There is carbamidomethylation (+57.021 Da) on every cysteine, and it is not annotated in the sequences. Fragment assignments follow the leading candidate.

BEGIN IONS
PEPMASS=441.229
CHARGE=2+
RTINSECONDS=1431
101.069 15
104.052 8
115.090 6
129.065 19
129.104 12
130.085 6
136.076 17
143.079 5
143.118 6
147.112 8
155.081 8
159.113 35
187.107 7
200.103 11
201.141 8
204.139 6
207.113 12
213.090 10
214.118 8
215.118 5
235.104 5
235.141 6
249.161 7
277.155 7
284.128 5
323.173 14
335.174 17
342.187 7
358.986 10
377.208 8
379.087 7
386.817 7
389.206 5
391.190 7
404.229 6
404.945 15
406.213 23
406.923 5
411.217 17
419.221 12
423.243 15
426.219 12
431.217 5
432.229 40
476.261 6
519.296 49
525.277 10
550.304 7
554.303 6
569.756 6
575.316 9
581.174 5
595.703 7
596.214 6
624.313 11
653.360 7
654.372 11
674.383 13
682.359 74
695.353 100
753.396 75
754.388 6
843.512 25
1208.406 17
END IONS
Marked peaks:
147.11 y1 +K
335.17 y3 +MG
406.21 y4 +A
519.30 y5 +L
682.36 y6 +Y
753.40 y7 +A
129.07 b2 +GA
200.10 b3 +A
129.10 y1-18
130.09 y1-17
187.11 y2-17
101.07 a2
432.23 prec-18^2
249.16 YL-28 internal
277.16 YL internal
104.05 Imm-M
136.08 Imm-Y
First choice: GAAYLAMGK
Probability correct: 0.99
Molecular formula: C39H64N10O11S
Monoisotopic mass: 880.4477 Da
Explained intensity: 43%
Bonds covered: 6 of 8
Observed mass: 880.443 Da
Residues whose order the peaks leave open: G1-A2, M7-G8

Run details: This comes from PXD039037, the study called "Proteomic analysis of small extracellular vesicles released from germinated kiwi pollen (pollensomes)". Sample organism: Actinidia chinensis. Sample details: material: extracellular vesicles from pollen; treatment: germinated pollen; medium: germination medium (10% sucrose, boric acid, calcium nitrate). Protease for the digest: trypsin. Instrument of acquisition: TripleTOF 6600.